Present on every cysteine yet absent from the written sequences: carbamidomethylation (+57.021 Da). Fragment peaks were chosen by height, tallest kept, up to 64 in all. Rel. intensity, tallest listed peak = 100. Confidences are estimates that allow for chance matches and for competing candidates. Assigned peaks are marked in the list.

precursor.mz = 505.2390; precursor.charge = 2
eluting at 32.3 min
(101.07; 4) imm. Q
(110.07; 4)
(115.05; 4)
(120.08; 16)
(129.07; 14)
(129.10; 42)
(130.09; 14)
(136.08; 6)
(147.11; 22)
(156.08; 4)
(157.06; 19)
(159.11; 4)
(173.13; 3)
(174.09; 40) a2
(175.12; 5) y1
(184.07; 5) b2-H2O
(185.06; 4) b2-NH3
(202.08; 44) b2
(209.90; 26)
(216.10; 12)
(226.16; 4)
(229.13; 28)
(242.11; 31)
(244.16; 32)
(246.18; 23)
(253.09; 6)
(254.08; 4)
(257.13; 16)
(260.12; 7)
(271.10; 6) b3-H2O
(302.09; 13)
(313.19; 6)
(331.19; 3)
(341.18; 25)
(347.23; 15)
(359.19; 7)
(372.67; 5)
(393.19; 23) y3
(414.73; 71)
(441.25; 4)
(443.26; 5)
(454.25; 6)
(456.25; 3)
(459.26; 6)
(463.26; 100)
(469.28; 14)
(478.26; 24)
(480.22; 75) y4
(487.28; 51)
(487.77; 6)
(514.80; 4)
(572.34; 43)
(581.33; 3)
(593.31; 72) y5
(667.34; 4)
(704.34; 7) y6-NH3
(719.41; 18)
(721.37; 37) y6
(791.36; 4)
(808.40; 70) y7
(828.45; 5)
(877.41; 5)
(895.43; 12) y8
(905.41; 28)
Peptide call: NSSQLSSMR
Match probability: 0.95
Calculated monoisotopic mass: 1008.4658 Da
Precursor mass error: -2.4 ppm
Explained intensity: 33%
Bonds covered: 7 of 8
Protein's organism: Liquorilactobacillus hordei
Order taken from the database: S7-M8

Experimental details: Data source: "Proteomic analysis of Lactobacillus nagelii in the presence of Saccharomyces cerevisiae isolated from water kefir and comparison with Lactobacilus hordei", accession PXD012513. Experimental condition: organism: Liquorilactobacillus hordei; strain: TMW 1.1822; material: whole culture cells; treatment: none (single culture); time: 10 hour; medium: water kefir medium. Digest: trypsin. Acquisition details: instrument Q Exactive HF, fragmentation HCD.